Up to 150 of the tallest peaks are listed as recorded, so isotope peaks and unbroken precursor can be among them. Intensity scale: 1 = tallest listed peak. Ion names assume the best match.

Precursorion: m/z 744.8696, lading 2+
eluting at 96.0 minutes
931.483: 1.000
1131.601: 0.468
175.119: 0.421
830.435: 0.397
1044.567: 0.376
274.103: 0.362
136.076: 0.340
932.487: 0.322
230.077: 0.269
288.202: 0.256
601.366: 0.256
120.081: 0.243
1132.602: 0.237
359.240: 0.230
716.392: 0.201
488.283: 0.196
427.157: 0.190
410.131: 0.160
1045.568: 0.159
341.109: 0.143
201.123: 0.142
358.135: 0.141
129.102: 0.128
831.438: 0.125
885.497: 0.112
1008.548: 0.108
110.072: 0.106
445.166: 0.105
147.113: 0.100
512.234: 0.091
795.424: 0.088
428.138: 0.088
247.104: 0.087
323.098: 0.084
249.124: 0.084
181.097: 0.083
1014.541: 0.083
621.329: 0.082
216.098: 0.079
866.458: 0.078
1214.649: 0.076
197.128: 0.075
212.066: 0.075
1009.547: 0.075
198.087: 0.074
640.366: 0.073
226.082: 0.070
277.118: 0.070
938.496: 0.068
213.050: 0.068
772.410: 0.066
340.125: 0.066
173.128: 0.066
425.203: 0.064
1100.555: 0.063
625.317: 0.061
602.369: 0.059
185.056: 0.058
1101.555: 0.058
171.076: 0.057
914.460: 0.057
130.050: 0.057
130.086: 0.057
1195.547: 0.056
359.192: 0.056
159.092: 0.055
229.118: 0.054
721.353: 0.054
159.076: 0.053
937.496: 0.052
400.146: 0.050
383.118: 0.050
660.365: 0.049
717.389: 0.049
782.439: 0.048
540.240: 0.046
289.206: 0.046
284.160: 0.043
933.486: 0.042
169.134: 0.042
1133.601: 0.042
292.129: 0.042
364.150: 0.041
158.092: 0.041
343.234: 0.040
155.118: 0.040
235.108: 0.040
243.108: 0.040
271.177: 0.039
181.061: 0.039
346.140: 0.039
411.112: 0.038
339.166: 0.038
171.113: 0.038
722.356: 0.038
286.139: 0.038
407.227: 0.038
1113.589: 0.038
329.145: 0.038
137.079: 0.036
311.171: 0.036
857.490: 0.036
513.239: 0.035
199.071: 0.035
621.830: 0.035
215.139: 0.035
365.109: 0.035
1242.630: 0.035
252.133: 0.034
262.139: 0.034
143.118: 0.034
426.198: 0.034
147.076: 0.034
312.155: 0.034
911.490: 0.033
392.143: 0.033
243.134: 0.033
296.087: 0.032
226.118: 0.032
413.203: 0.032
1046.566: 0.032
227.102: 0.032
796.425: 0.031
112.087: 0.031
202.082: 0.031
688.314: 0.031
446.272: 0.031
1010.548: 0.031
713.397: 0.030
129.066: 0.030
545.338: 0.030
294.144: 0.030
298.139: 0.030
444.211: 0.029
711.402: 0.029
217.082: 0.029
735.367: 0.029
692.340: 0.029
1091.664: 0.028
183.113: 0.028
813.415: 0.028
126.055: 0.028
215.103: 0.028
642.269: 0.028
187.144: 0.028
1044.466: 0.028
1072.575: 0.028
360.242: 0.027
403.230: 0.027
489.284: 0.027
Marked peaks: 175.119 y1 +R, 288.202 y2 +L, 359.240 y3 +A, 488.283 y4 +E, 601.366 y5 +I, 716.392 y6 +D, 830.435 y7 +N, 931.483 y8 +T, 1044.567 y9 +L, 1131.601 y10 +S, 230.077 b2 +DN, 358.135 b3 +Q, 445.166 b4 +S, 158.092 y1-NH3, 271.177 y2-NH3, 813.415 y7-NH3, 914.460 y8-NH3, 1113.589 y10-H2O, 1242.630 y11-NH3, 621.329 y11-H2O²⁺, 212.066 b2-H2O, 213.050 b2-NH3, 340.125 b3-H2O, 341.109 b3-NH3, 427.157 b4-H2O, 428.138 b4-NH3, 540.240 b5-H2O, 642.269 b6-NH3, 202.082 a2, 173.128 internal-SL-CO, 183.113 internal-SL-H2O, 187.144 internal-LT-CO, 197.128 internal-LT-H2O, 198.087 internal-QS-H2O, 201.123 internal-SL, 215.139 internal-LT, 216.098 internal-QS, 229.118 internal-DI, 243.108 internal-NQ, 243.134 internal-IE, 444.211 internal-LTND, 112.087 imm. R-NH3, 289.206 y2 isotope, 360.242 y3 isotope, 489.284 y4 isotope, 602.369 y5 isotope, 621.830 y11-H2O²⁺ isotope, 717.389 y6 isotope, 831.438 y7 isotope, 932.487 y8 isotope, 933.486 y8 2nd isotope, 1045.568 y9 isotope, 1046.566 y9 2nd isotope, 1132.602 y10 isotope, 1133.601 y10 2nd isotope
Likeliest peptide: DNQSLTNDIEALR (confident, 99%)
Elemental formula: C60H101N19O25
Intensity explained: 56%
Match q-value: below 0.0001
Neutral mass: 1487.725 Da
Residues whose order the peaks leave open: D1-N2

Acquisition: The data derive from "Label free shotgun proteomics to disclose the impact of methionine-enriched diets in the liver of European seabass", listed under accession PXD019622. Taxon: Dicentrarchus labrax. The sample: material: liver; time: 85 days of feeding. Proteins were cut into peptides with trypsin. The spectra were recorded on Q Exactive.